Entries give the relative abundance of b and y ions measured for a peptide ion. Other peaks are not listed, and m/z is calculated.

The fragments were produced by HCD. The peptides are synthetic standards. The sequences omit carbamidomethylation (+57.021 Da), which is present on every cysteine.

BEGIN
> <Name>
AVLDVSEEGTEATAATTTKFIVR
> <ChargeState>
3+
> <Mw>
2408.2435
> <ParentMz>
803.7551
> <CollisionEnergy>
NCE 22
| mz | relative abundance | Ion |
| --- | --- | --- |
| 171.113 | 21 | b2 |
| 284.197 | 14 | b3 |
| 399.224 | 21 | b4 |
| 498.292 | 21 | b5 |
| 783.928 | 21 | y15++ |
| 848.449 | 21 | y16++ |
| 912.971 | 21 | y17++ |
| 956.487 | 100 | y18++ |
| 1006.021 | 29 | y19++ |
| 1063.534 | 43 | y20++ |
| 1120.076 | 36 | y21++ |
END

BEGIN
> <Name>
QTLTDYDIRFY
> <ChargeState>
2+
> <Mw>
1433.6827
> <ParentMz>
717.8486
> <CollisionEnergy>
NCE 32
| mz | relative abundance | Ion |
| --- | --- | --- |
| 182.081 | 3 | y1 |
| 230.114 | 18 | b2 |
| 329.150 | 6 | y2 |
| 343.198 | 4 | b3 |
| 485.251 | 19 | y3 |
| 598.335 | 100 | y4 |
| 627.312 | 4 | b10++ |
| 713.362 | 27 | y5 |
| 876.425 | 46 | y6 |
| 991.452 | 42 | y7 |
| 1092.500 | 53 | y8 |
| 1205.584 | 35 | y9 |
| 1306.631 | 7 | y10 |
END

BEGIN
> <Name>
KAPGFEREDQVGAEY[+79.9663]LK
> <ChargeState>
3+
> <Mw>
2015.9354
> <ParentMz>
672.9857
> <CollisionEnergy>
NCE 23
| mz | relative abundance | Ion |
| --- | --- | --- |
| 147.113 | 2 | y1 |
| 200.139 | 15 | b2 |
| 515.751 | 8 | b9++ |
| 579.781 | 2 | b10++ |
| 629.315 | 5 | b11++ |
| 757.865 | 2 | b14++ |
| 760.328 | 6 | y6 |
| 832.372 | 2 | y13++ |
| 860.883 | 8 | y14++ |
| 879.380 | 2 | b15++ |
| 909.409 | 100 | y15++ |
| 935.922 | 5 | b16++ |
| 944.927 | 28 | y16++ |
| 987.455 | 1 | y8 |
END

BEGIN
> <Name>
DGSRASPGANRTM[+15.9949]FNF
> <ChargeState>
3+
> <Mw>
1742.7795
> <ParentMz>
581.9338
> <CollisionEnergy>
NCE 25
| mz | relative abundance | Ion |
| --- | --- | --- |
| 166.086 | 42 | y1 |
| 280.129 | 12 | y2 |
| 287.633 | 3 | b6++ |
| 336.159 | 3 | b7++ |
| 364.670 | 7 | b8++ |
| 400.188 | 14 | b9++ |
| 416.189 | 3 | b4 |
| 427.198 | 3 | y3 |
| 535.260 | 20 | b11++ |
| 574.258 | 17 | b6 |
| 585.784 | 12 | b12++ |
| 659.302 | 66 | b13++ |
| 728.332 | 12 | b8 |
| 732.836 | 56 | b14++ |
| 789.858 | 100 | b15++ |
| 799.369 | 7 | b9 |
| 945.425 | 3 | y7 |
END

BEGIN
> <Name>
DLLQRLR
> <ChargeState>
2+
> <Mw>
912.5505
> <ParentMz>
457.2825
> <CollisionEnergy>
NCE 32
| mz | relative abundance | Ion |
| --- | --- | --- |
| 175.119 | 27 | y1 |
| 229.118 | 8 | b2 |
| 288.203 | 5 | y2 |
| 342.202 | 2 | b3 |
| 343.227 | 5 | y5++ |
| 399.769 | 100 | y6++ |
| 572.363 | 3 | y4 |
| 626.362 | 5 | b5 |
| 685.447 | 3 | y5 |
END